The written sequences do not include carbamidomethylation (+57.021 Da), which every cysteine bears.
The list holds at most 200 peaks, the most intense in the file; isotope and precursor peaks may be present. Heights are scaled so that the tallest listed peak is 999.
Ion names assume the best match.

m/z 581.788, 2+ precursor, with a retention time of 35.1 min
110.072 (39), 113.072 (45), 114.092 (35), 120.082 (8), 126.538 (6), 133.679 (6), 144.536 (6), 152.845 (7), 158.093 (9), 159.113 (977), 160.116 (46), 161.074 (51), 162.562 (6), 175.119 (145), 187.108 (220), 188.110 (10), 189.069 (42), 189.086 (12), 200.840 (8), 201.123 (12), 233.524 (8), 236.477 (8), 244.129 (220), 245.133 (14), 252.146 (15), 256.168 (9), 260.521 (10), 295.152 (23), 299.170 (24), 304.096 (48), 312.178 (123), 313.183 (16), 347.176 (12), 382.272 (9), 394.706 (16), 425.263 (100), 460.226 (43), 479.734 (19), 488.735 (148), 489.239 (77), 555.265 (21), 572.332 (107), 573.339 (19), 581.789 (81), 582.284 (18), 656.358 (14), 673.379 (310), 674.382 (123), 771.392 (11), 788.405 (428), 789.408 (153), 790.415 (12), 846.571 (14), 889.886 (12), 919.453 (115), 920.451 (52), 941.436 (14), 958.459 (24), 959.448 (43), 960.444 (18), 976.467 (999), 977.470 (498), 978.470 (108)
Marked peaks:
immonium H 110.07
immonium F 120.08
y_1-NH3+ 158.09
a_2+ 159.11
a_2+ isotope 160.12
GM-CO internal 161.07
y_1+ 175.12
b_2+ 187.11
b_2+ isotope 188.11
GM internal 189.07
b_3+ 244.13
b_3+ isotope 245.13
y_2-NH3+ 295.15
GMD internal 304.10
y_2+ 312.18
y_2+ isotope 313.18
y_6++ 394.71
y_3+ 425.26
y_7++ 460.23
y_8-H2O++ 479.73
y_8++ 488.74
y_8++ isotope 489.24
y_4+ 572.33
y_4+ isotope 573.34
p++ 581.79
y_5-NH3+ 656.36
y_5+ 673.38
y_5+ isotope 674.38
y_6+ 788.41
y_6+ isotope 789.41
y_6+ 2nd isotope 790.42
y_7+ 919.45
y_7+ isotope 920.45
y_8-H2O+ 958.46
y_8-NH3+ 959.45
y_8-NH3+ isotope 960.44
y_8+ 976.47
y_8+ isotope 977.47
y_8+ 2nd isotope 978.47
Proposed sequence: SVGMDTFIHR
ID confidence: confident
Calculated monoisotopic mass: 1161.5601 Da; Neutral mass: 1161.561 Da; Order not fixed by the main ion series: S1-V2

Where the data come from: The sample derives from Homo sapiens. These are HCD spectra.